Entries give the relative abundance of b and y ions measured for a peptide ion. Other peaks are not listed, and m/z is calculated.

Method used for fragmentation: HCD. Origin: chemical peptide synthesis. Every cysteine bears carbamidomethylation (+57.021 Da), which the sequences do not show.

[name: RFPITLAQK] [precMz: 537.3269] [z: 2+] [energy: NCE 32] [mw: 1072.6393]
(147.113, 0.866) <y(1)>
(257.660, 0.005) <b(4)++>
(275.171, 0.343) <y(2)>
(304.177, 0.144) <b(2)>
(308.184, 0.085) <b(5)++>
(346.208, 0.412) <y(3)>
(364.726, 0.194) <b(6)++>
(385.742, 0.025) <y(7)++>
(400.245, 0.156) <b(7)++>
(401.230, 0.009) <b(3)>
(459.293, 0.091) <y(4)>
(464.274, 0.010) <b(8)++>
(514.314, 0.238) <b(4)>
(560.340, 0.105) <y(5)>
(615.361, 0.586) <b(5)>
(673.424, 0.011) <y(6)>
(728.445, 0.678) <b(6)>
(770.477, 0.085) <y(7)>
(799.482, 1.000) <b(7)>
(917.545, 0.048) <y(8)>
(927.541, 0.505) <b(8)>

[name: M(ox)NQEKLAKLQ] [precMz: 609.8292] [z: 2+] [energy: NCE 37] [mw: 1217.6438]
(147.076, 1.000) <y(1)>
(260.160, 0.140) <y(2)>
(262.086, 0.481) <b(2)>
(388.255, 0.206) <y(3)>
(390.144, 0.265) <b(3)>
(459.293, 0.091) <y(4)>
(519.187, 0.238) <b(4)>
(536.795, 0.138) <b(9)++>
(572.377, 0.075) <y(5)>
(700.472, 0.103) <y(6)>
(760.366, 0.243) <b(6)>
(831.403, 0.368) <b(7)>
(959.498, 0.068) <b(8)>

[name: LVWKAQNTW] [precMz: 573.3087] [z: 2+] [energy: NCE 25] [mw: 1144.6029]
(205.097, 0.312) <y(1)>
(213.160, 0.437) <b(2)>
(306.145, 0.152) <y(2)>
(399.239, 0.034) <b(3)>
(420.188, 0.040) <y(3)>
(420.740, 0.022) <b(7)++>
(467.233, 0.064) <y(7)++>
(471.264, 0.072) <b(8)++>
(516.767, 0.033) <y(8)++>
(527.334, 0.019) <b(4)>
(548.246, 0.016) <y(4)>
(598.371, 0.036) <b(5)>
(619.283, 0.042) <y(5)>
(726.430, 0.088) <b(6)>
(747.378, 0.138) <y(6)>
(840.473, 0.117) <b(7)>
(933.458, 1.000) <y(7)>
(941.520, 0.208) <b(8)>
(1032.526, 0.074) <y(8)>

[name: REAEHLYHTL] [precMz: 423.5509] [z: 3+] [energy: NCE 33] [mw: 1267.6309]
(132.102, 0.144) <y(1)>
(233.150, 0.169) <y(2)>
(286.151, 0.065) <b(2)>
(312.148, 0.589) <b(5)++>
(357.188, 0.173) <b(3)>
(368.690, 0.340) <b(6)++>
(370.208, 0.074) <y(3)>
(392.211, 0.012) <y(6)++>
(450.222, 0.142) <b(7)++>
(486.231, 1.000) <b(4)>
(518.752, 0.059) <b(8)++>
(533.272, 0.054) <y(4)>
(569.275, 0.042) <b(9)++>
(623.290, 0.529) <b(5)>
(646.356, 0.036) <y(5)>
(736.374, 0.269) <b(6)>
(899.437, 0.463) <b(7)>

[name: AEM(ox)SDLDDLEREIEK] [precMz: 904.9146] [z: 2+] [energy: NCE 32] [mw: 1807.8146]
(147.113, 0.588) <y(1)>
(201.087, 0.818) <b(2)>
(276.155, 0.680) <y(2)>
(348.122, 0.496) <b(3)>
(389.239, 0.227) <y(3)>
(435.154, 0.087) <b(4)>
(458.759, 0.038) <y(7)++>
(516.272, 0.050) <y(8)++>
(518.282, 0.127) <y(4)>
(550.181, 0.438) <b(5)>
(630.328, 0.356) <y(10)++>
(646.277, 0.046) <b(11)++>
(663.265, 0.094) <b(6)>
(674.383, 0.446) <y(5)>
(687.841, 0.203) <y(11)++>
(710.798, 0.166) <b(12)++>
(731.357, 0.217) <y(12)++>
(778.292, 0.091) <b(7)>
(803.426, 0.350) <y(6)>
(804.875, 0.671) <y(13)++>
(831.862, 0.046) <b(14)++>
(869.396, 0.159) <y(14)++>
(893.319, 0.070) <b(8)>
(916.510, 0.833) <y(7)>
(1031.537, 0.859) <y(8)>
(1146.564, 1.000) <y(9)>
(1259.648, 0.869) <y(10)>
(1291.547, 0.045) <b(11)>
(1374.675, 0.342) <y(11)>
(1420.590, 0.191) <b(12)>
(1461.707, 0.710) <y(12)>
(1533.674, 0.213) <b(13)>
(1608.742, 0.048) <y(13)>
(1662.716, 0.146) <b(14)>

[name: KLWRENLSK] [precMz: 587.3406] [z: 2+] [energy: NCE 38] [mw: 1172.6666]
(147.113, 1.000) <y(1)>
(234.145, 0.553) <y(2)>
(827.452, 0.503) <b(6)>
(932.495, 0.741) <y(7)>
(1027.568, 0.238) <b(8)>
(1045.579, 0.706) <y(8)>